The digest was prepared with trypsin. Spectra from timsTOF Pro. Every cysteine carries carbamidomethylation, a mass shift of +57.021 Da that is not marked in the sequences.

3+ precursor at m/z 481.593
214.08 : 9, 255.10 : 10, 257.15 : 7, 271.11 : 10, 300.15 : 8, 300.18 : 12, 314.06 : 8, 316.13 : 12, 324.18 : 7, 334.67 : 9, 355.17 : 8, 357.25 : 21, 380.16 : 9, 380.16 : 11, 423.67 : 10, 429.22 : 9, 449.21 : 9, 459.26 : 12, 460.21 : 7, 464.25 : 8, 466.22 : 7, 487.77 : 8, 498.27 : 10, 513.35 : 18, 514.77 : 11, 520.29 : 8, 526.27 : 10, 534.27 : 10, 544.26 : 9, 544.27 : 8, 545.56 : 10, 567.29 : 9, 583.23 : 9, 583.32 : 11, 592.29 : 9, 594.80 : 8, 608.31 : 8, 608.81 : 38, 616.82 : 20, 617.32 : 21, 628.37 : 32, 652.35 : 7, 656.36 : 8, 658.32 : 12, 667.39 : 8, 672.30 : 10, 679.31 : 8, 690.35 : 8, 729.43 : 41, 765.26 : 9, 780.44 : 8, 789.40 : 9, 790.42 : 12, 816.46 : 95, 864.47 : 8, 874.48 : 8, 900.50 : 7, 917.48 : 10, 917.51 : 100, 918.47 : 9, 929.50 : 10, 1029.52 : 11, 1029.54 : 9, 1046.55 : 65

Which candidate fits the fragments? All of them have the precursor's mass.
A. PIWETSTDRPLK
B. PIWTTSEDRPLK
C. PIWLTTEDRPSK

A (PIWETSTDRPLK). Matches (b and y ions) = 11 for A, 7 for B and 2 for C.

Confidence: almost certain
Matched peaks: 316.13 internal WE, 357.25 y3, 429.22 internal IWE, 459.26 y8++, 513.35 y4, 514.77 y9-H2O++, 526.27 b4, 592.29 b10++, 608.31 y10-NH3++, 616.82 y10++, 617.32 y10++ isotope, 628.37 y5, 729.43 y6, 816.46 y7, 917.51 y8, 1029.52 y9-NH3, 1046.55 y9